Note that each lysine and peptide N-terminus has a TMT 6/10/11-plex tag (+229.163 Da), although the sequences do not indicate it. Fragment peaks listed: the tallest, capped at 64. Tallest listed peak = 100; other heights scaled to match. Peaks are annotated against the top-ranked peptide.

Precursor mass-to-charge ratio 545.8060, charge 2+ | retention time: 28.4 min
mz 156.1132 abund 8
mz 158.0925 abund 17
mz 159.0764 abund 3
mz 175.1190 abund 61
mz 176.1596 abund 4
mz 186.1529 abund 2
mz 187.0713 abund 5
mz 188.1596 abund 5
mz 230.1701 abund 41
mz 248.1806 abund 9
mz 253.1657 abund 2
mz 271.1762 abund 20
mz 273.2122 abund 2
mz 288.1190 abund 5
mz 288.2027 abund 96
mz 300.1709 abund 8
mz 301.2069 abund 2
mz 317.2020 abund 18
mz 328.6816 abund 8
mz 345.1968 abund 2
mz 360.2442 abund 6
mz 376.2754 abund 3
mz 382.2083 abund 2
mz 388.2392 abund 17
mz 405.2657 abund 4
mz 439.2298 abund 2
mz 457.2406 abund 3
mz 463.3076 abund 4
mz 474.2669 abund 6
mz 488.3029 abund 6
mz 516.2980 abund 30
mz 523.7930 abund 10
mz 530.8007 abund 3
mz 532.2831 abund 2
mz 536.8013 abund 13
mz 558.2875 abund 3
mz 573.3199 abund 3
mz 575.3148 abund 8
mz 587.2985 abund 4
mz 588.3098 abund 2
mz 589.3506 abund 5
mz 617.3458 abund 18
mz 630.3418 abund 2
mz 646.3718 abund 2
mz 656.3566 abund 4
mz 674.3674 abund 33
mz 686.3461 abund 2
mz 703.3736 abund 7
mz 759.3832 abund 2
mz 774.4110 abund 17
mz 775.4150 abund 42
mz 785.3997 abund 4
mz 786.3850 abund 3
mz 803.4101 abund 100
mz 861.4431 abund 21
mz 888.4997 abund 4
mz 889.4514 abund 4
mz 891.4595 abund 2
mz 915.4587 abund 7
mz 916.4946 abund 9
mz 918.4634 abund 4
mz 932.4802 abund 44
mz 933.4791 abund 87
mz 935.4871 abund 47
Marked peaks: y1 at 175.1190 | y2 at 288.2027 | y4 at 474.2669 | y5 at 575.3148 | y6 at 703.3736 | y7 at 774.4110 | b1 at 317.2020 | b2 at 388.2392 | b3 at 516.2980 | b4 at 617.3458 | b5 at 674.3674 | b6 at 803.4101 | b7 at 916.4946 | y1-NH3 at 158.0925 | y2-NH3 at 271.1762 | y4-NH3 at 457.2406 | y5-NH3 at 558.2875 | y6-NH3 at 686.3461 | b5-H2O at 656.3566 | b6-H2O at 785.3997 | b6-NH3 at 786.3850 | a2 at 360.2442 | a3 at 488.3029 | a4 at 589.3506 | a5 at 646.3718 | a6 at 775.4150 | a7 at 888.4997 | precursor-H2O^2 at 536.8013 | int(TG) at 159.0764 | int(GE) at 187.0713 | int(TGE) at 288.1190 | intact tag at 230.1701
Proposed sequence: SAQTGELR
Estimated confidence: confident, 99%
Mods: only the fixed ones; Monoisotopic mass: 1089.5981 Da; Explained intensity: 66%; Bonds covered: 7 of 7; Observed mass: 1089.597 Da; Stretches of unproven order: none

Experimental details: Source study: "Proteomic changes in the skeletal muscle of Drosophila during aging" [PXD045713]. Source species: Drosophila melanogaster. Sample details: run type: fraction series; strain: w1118; material: thorax (skeletal muscle), male; mixed conditions: age 1 week and 8 weeks; fraction: 1. The enzyme used for digestion was trypsin. MS/MS on Orbitrap Fusion, fragmentation by HCD.